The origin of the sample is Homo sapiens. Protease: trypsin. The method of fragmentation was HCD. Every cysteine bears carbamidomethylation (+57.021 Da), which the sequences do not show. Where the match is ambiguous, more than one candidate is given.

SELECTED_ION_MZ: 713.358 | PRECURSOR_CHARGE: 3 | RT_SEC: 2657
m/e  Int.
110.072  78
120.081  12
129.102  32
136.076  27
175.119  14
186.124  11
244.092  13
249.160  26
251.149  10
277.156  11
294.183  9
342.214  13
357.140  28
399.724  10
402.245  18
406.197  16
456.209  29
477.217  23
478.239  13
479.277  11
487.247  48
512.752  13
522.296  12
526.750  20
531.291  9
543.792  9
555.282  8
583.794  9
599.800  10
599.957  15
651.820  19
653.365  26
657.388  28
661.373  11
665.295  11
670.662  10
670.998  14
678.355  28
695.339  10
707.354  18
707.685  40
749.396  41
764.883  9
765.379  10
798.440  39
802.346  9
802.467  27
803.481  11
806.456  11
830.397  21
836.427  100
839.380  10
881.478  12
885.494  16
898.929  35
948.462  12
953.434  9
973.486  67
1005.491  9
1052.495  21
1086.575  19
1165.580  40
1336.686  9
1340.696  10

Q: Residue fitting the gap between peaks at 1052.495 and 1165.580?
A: The step is 113.085; leucine or isoleucine (L/I) has residue mass 113.084 and matches it.

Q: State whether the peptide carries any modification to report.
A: No, there is none to report.

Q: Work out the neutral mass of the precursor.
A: 2137.052 Da, calculated as (m/z − 1.00728) × 3.

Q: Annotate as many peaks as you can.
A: y1 175.119, y4 402.245, y5 531.291, y6 678.355, y7 749.396, y8 836.427, y9 973.486, y9^2 487.247, y10 1086.575, y10^2 543.792, y14^2 764.883, y15^2 830.397, y16^2 898.929, y17^2 948.462, y18^2 1005.491, y18^3 670.662, b3 342.214, b4 479.277, b7 839.380, b8 953.434, b8^2 477.217, b9 1052.495, b9^2 526.750, b10 1165.580, b11^2 651.820, b12^2 695.339, y9-H2O^2 478.239, precursor-H2O^3 707.354, precursor-NH3^3 707.685, internal-LH 251.149, imm. H 110.072, imm. F 120.081, y18^3 M+1 670.998, y14^2 M+1 765.379

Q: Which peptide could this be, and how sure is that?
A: {"KNVHMNDNVLHSAFEVGAR": "confident, 99%"}